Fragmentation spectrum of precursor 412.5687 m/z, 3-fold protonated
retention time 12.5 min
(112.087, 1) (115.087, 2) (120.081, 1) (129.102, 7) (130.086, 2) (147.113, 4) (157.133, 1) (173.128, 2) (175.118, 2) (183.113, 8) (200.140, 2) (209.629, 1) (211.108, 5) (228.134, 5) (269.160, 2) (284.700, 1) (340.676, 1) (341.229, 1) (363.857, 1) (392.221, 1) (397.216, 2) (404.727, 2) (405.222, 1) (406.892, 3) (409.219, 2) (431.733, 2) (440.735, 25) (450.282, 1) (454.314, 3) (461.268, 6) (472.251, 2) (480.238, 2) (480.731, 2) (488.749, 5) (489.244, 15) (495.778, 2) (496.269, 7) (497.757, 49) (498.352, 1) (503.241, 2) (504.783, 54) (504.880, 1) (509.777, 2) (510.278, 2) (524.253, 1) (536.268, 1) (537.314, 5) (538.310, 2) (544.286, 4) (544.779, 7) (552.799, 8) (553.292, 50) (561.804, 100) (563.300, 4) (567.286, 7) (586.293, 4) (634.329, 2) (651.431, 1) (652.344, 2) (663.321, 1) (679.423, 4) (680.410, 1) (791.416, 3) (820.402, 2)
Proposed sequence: LNSIRDSFRK (0.99)
Modified residues: none; Error: +4.9 ppm; Explained intensity: 60%; Bond coverage: 8 of 9; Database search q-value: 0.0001; Source protein: Aconitate hydratase (Amuc_0904, B2UQK1); Observed mass: 1234.684 Da; Residues whose order the peaks leave open: F8-R9
Assignments:
(112.087, 1) [R-NH3 immonium] (115.087, 2) [?] (120.081, 1) [F immonium] (129.102, 7) [y1-H2O] (130.086, 2) [y1-NH3] (147.113, 4) [y1] (157.133, 1) [?] (173.128, 2) [?] (175.118, 2) [?] (183.113, 8) [?] (200.140, 2) [a2] (209.629, 1) [?] (211.108, 5) [b2-NH3] (228.134, 5) [b2] (269.160, 2) [y4 2+] (284.700, 1) [?] (340.676, 1) [?] (341.229, 1) [?] (363.857, 1) [?] (392.221, 1) [?] (397.216, 2) [?] (404.727, 2) [y6 2+] (405.222, 1) [?] (406.892, 3) [prec-NH3 3+] (409.219, 2) [?] (431.733, 2) [?] (440.735, 25) [?] (450.282, 1) [y3] (454.314, 3) [?] (461.268, 6) [y7 2+] (472.251, 2) [int. SIRD] (480.238, 2) [?] (480.731, 2) [?] (488.749, 5) [?] (489.244, 15) [?] (495.778, 2) [y8-H2O 2+] (496.269, 7) [y8-NH3 2+] (497.757, 49) [?] (498.352, 1) [?] (503.241, 2) [?] (504.783, 54) [y8 2+] (504.880, 1) [?] (509.777, 2) [?] (510.278, 2) [?] (524.253, 1) [?] (536.268, 1) [?] (537.314, 5) [y4] (538.310, 2) [?] (544.286, 4) [?] (544.779, 7) [?] (552.799, 8) [y9-H2O 2+] (553.292, 50) [y9-NH3 2+] (561.804, 100) [y9 2+] (563.300, 4) [?] (567.286, 7) [?] (586.293, 4) [?] (634.329, 2) [y5-H2O] (651.431, 1) [?] (652.344, 2) [y5] (663.321, 1) [?] (679.423, 4) [?] (680.410, 1) [?] (791.416, 3) [y6-NH3] (820.402, 2) [?]

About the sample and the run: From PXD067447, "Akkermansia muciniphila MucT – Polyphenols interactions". The analysed material came from Akkermansia muciniphila ATCC BAA-835. Sample details: strain: MucT (ATCC BAA-835); material: cells; medium: basal medium; treatment: vehicle control; time: 21 h. The sample was digested using trypsin. Mass spectrometer Orbitrap Exploris 480, fragmentation HCD.